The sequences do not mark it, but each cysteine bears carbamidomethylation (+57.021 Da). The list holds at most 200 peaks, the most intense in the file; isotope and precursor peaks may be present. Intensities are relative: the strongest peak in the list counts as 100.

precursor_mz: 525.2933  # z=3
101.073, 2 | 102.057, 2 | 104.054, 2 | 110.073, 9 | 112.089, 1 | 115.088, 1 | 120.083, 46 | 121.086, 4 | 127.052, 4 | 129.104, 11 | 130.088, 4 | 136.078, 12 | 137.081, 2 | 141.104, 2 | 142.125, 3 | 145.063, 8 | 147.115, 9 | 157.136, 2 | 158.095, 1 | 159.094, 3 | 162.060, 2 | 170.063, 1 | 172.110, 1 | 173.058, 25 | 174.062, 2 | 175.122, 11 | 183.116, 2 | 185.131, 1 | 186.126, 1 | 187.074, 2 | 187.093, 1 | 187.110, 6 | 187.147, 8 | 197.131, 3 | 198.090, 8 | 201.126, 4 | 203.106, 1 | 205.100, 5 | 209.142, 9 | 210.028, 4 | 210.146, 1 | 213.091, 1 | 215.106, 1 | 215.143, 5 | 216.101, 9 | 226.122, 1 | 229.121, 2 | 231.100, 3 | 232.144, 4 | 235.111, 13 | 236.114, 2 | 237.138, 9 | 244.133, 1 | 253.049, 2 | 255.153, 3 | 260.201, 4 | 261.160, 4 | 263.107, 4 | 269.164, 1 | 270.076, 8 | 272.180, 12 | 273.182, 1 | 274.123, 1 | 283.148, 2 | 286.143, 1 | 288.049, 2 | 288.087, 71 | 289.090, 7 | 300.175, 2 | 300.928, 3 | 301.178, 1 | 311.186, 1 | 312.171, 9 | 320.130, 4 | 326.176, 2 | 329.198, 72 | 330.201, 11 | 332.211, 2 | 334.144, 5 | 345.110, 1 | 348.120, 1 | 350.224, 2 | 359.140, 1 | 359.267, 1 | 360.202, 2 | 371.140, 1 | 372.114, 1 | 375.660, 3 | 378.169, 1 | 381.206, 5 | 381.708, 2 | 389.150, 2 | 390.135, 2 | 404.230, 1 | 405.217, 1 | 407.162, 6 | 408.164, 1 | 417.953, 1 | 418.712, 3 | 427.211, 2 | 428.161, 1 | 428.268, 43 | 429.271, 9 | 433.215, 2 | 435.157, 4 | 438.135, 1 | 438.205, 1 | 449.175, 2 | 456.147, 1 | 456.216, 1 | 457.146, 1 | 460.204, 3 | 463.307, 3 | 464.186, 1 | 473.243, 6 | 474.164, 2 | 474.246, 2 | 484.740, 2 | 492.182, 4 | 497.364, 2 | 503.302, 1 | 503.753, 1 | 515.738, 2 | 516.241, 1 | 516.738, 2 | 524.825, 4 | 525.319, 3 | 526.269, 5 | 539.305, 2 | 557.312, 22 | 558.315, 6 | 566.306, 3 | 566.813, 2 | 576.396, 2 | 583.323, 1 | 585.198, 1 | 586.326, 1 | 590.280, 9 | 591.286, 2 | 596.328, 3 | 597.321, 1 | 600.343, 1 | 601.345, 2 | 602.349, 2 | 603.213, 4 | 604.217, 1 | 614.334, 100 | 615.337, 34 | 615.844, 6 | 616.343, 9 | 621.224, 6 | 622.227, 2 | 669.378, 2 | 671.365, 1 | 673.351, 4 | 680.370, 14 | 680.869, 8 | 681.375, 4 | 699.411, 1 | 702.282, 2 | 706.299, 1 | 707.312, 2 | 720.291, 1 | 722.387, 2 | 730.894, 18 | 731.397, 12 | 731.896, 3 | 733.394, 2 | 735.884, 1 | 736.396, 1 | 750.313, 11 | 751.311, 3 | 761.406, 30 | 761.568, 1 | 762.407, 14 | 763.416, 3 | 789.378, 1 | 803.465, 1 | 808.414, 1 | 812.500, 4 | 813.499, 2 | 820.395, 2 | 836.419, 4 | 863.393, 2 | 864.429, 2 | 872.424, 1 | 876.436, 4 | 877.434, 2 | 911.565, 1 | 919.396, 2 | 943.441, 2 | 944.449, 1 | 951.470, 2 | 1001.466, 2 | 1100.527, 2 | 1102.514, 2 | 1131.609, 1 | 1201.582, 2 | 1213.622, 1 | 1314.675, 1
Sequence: ITEVTAERGEEVLK (fairly confident, 90%)
Calculated monoisotopic mass: 1572.8359 Da
Mass error: +14.1 ppm
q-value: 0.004
Marked peaks:
102.06 → immonium E
112.09 → immonium R-NH3
129.10 → y_1-H2O+
130.09 → y_1-NH3+
147.12 → y_1+
187.15 → a_2+
197.13 → b_2-H2O+
215.14 → b_2+
260.20 → y_2+
300.18 → y_5-H2O++
326.18 → b_3-H2O+
359.27 → y_3+
557.31 → y_10-H2O++
671.37 → y_12-H2O++
680.37 → y_12++
680.87 → y_12++ 13C
681.38 → y_12++ 13C2
722.39 → y_13-NH3++
730.89 → y_13++
731.40 → y_13++ 13C
731.90 → y_13++ 13C2
1131.61 → y_10+
1314.68 → b_12+
Probable co-eluting peptide: DGDFGEVPGR/2 at m/z 524.75, with b_2+ 173.06, y_1+ 175.12, y_2+ 232.14, b_3+ 288.09, y_3+ 329.20, y_4+ 428.27, b_4+ 435.16, b_5+ 492.18, y_6+ 614.33, b_6+ 621.22, b_7+ 720.29, y_7+ 761.41, y_8+ 876.44

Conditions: Conditions of this sample: material: bacterial cells; medium: meat simulation medium; time: exponential growth phase. Proteolysis was carried out with trypsin. For these measurements the instrument was Q Exactive HF-X and fragmentation was done by HCD.